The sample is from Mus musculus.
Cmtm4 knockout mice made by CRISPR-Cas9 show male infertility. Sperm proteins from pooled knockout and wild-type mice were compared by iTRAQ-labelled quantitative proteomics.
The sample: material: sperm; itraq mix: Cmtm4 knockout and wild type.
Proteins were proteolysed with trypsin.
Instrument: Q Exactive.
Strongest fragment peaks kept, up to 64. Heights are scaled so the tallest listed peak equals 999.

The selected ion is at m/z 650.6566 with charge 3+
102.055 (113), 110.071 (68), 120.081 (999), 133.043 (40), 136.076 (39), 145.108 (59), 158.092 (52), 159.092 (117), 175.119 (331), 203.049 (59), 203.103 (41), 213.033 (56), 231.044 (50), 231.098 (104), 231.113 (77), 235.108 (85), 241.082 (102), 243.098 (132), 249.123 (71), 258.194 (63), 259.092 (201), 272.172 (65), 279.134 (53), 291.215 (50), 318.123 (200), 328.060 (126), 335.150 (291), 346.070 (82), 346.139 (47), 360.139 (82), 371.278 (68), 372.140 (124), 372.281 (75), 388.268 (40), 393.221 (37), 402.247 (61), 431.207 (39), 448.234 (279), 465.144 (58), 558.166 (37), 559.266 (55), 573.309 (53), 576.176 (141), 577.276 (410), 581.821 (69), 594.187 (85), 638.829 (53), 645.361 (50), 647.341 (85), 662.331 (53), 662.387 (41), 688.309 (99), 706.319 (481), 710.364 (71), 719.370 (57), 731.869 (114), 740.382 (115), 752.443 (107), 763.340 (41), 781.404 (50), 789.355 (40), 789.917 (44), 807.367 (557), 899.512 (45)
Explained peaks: y1 (175.119), y2 (272.172), y5 (662.387), y9 2+ (581.821), y10 2+ (647.341), y11 2+ (740.382), y12 2+ (789.917), b2 (243.098), b3 (372.140), y1-NH3 (158.092), y5-NH3 (645.361), y9-NH3 2+ (573.309), y10-NH3 2+ (638.829), y11-NH3 2+ (731.869), y12-NH3 2+ (781.404), E immonium (102.055), H immonium (110.071), W immonium (159.092)
Best match: (+42.01)-AEEVWMGTWRPHRPR
Certainty: 99%
Modifications: acetylation on the N-terminus
Monoisotopic mass: 1948.9479 Da
Precursor error: +0.1 ppm
Backbone bonds with an ion: 8 of 14
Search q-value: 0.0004
From protein: Ciliary microtubule associated protein 1A (Cimap1a, Q920N1)
Species: Mus musculus